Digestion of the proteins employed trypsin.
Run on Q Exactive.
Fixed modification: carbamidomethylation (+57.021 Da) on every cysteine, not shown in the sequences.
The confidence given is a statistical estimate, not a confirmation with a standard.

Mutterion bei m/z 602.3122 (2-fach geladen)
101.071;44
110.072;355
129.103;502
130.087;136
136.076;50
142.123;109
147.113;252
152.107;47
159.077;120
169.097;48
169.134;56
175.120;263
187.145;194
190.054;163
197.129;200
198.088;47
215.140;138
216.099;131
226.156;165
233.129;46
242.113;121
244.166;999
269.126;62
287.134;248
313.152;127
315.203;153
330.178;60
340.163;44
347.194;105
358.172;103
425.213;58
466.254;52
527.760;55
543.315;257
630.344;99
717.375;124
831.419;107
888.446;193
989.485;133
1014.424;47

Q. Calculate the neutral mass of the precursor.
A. 1202.610 Da, from (m/z − 1.00728) × 2.

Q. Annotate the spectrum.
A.
y1 +K 147.11
y3 +AE 347.19
y5 +PV 543.32
y6 +S 630.34
y7 +S 717.38
y8 +N 831.42
y9 +G 888.45
y10 +T 989.49
b2 +LT 215.14
y1-H2O 129.10
y1-NH3 130.09
b2-H2O 197.13
a2 187.15

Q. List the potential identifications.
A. LTTGNSSPVAEK (confident)

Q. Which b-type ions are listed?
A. b2.